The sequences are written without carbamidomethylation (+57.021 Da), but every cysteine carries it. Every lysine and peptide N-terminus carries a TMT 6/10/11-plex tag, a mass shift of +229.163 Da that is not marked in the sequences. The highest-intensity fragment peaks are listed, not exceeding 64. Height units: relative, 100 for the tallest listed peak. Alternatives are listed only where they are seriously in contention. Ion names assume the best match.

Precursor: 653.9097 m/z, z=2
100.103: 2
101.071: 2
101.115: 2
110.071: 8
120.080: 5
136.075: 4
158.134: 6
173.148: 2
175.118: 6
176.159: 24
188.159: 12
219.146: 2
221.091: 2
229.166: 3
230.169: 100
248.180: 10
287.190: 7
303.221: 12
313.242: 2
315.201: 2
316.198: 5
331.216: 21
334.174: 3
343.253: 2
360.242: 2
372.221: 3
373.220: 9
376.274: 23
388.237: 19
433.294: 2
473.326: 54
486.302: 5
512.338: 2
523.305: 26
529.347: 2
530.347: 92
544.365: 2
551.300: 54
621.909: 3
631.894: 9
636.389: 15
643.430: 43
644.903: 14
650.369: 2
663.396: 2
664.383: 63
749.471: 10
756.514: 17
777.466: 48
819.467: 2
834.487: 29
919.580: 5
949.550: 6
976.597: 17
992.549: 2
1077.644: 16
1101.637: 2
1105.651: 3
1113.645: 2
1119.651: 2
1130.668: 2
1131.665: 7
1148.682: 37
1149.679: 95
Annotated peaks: 376.274 -> y1 +K, 473.326 -> y2 +P, 530.347 -> y3 +G, 643.430 -> y4 +L, 756.514 -> y5 +L, 919.580 -> y6 +Y, 976.597 -> y7 +G, 331.216 -> b1 +T, 388.237 -> b2 +G, 551.300 -> b3 +Y, 664.383 -> b4 +L, 777.466 -> b5 +L, 834.487 -> b6 +G, 512.338 -> y3-H2O, 303.221 -> a1, 360.242 -> a2, 523.305 -> a3, 636.389 -> a4, 749.471 -> a5, 644.903 -> p-H2O²⁺, 221.091 -> int. GY, 334.174 -> int. GYL, 136.075 -> immonium Y, 230.169 -> tag ion
Sequence: TGYLLGPK
Match probability: 0.99
Mass error: -1.0 ppm | Intensity explained: 68%

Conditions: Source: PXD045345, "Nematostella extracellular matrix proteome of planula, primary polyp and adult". Sample source (organism): Nematostella vectensis. Protein cleavage by trypsin. Instrument of acquisition: Q Exactive.